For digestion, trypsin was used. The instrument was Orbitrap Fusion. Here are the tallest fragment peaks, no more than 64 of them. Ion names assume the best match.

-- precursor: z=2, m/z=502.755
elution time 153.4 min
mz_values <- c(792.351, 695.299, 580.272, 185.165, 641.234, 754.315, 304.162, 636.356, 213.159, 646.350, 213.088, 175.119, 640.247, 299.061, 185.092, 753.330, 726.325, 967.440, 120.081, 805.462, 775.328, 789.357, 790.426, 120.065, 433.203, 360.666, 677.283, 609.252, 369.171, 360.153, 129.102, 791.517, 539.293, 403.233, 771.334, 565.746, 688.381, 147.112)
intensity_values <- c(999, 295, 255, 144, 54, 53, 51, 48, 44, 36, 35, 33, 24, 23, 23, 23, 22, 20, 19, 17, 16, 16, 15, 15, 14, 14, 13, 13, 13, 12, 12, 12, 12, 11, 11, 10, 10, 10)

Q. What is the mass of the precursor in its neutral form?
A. Subtract 1.00728 from the m/z and multiply the result by 2: 1003.495 Da.

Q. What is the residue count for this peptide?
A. Length: 8 residues.

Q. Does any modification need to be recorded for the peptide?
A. No, there is none to report.

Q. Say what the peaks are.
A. imm(F) at 120.081 | y(1) at 175.119 | internal PD-CO at 185.092 | a(2) at 185.165 | internal PD at 213.088 | b(2) at 213.159 | y(2) at 304.162 | internal PDF at 360.153 | y(3) at 433.203 | y(4) at 580.272 | y(5)-H2O at 677.283 | y(5) at 695.299 | y(6)-NH3 at 775.328 | y(6) at 792.351

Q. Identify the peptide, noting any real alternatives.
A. VLPDFEER 99%

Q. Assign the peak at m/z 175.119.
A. m/z 175.119 is labelled y(1), which refers to the last residue (R), charge 1+.